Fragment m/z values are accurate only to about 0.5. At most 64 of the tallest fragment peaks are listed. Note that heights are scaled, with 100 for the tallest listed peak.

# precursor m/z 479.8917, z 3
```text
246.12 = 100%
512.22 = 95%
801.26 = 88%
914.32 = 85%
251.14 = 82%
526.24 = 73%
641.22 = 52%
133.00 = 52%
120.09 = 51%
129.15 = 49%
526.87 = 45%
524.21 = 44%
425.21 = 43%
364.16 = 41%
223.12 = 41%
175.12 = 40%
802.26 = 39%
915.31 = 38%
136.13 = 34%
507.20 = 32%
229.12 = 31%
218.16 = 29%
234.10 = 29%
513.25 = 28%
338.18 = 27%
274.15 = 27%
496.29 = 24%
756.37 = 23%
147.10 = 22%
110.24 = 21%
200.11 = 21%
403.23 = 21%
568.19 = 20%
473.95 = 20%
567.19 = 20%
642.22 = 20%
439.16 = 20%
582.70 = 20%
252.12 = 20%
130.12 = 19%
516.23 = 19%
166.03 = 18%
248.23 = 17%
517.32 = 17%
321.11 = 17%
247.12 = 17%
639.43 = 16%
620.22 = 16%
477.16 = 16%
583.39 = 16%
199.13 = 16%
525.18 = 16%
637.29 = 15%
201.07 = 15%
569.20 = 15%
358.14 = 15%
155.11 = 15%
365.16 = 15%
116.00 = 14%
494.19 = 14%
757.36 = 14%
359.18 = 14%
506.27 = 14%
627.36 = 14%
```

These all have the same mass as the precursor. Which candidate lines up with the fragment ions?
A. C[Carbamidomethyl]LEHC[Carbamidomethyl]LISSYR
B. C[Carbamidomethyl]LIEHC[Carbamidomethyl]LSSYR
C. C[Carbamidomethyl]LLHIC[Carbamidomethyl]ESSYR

Option C.

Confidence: 99%
Peaks accounted for: a1 = 133.00 | Imm-Y = 136.13 | y1 = 175.12 | a2 = 246.12 | b2 = 274.15 | y5(2+) or y2-17 = 321.11 | y2 = 338.18 | y3 = 425.21 | parent-18(3+) = 473.95 | y4-18 = 494.19 | b4-18 = 506.27 | b8(2+) = 507.20 | y4 = 512.22 | y4 isotope = 513.25 | b4 = 524.21 | b4 isotope = 525.18 | y8(2+) = 526.24 | y9(2+) = 582.70 | b5 = 637.29 | y10(2+) = 639.43 | y5 = 641.22 | y5 isotope = 642.22 | y6 = 801.26 | y6 isotope = 802.26 | y7 = 914.32 | y7 isotope = 915.31